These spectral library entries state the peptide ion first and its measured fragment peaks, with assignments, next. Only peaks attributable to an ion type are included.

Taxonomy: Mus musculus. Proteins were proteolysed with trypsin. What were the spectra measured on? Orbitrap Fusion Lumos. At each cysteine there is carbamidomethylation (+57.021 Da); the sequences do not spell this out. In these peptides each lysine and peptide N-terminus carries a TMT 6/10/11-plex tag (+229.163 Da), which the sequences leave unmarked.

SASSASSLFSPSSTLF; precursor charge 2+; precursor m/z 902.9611
120.081/0.10 Imm-F|157.097/0.17 int(SP-CO)|167.081/0.10 int(SP-H2O)|185.092/0.39 int(SP)|230.170/0.15 intact tag
235.107/0.08 int(FS)|254.113/0.27 int(SPS-H2O)|272.123/0.14 int(SPS)|279.170/0.10 y2|317.201/0.08 b1
373.171/0.09 int(PSST)|388.238/0.10 b2|447.276/0.07 a3|475.270/0.11 b3|562.302/0.24 b4
605.346/0.08 a5|633.339/0.40 b5|702.362/0.14 b6-H2O|720.371/0.49 b6|779.410/0.16 a7
789.393/0.76 b7-H2O|807.403/1.00 b7|892.494/0.16 a8|920.488/0.96 b8|1039.561/0.24 a9
1067.556/0.74 b9|1126.589/0.11 a10|1136.575/0.22 b10-H2O|1154.588/0.58 b10
ID confidence: very high

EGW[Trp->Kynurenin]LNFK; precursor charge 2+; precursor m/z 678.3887
120.080/0.05 Imm-F|230.170/1.00 intact tag|331.217/0.20 a1|359.212/0.26 b1|376.275/0.34 y1
416.234/0.11 b2|523.343/0.24 y2|606.308/0.52 b3|620.360/0.06 y3-NH3|637.387/0.30 y3
691.397/0.12 a4|719.392/0.26 b4|750.471/0.16 y4|833.435/0.32 b5|923.519/0.12 y5-NH3
952.507/0.11 a6|980.504/0.15 b6|997.565/0.26 y6
ID confidence: high

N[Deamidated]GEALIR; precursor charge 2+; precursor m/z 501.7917
112.087/0.03 Imm-R-NH3|158.092/0.11 y1-NH3|175.118/0.61 y1|185.128/0.02 int(AL)|187.071/0.06 int(GE)
199.180/0.03 int(LI-CO)|227.175/0.03 int(LI)|230.169/0.25 intact tag|258.108/0.08 int(GEA)|271.176/0.13 y2-NH3
288.202/0.06 y2|345.197/0.12 b1|371.192/0.05 int(GEAL)|384.259/0.05 y3-NH3|401.287/0.04 y3
402.218/0.09 b2|472.323/0.24 y4|492.787/0.03 precursor-H2O++|531.261/0.64 b3|574.303/0.16 a4
584.288/0.02 b4-H2O|602.298/1.00 b4|658.387/0.52 y6|687.387/0.24 a5|715.382/0.66 b5
800.471/0.03 a6|828.468/0.05 b6
ID confidence: very high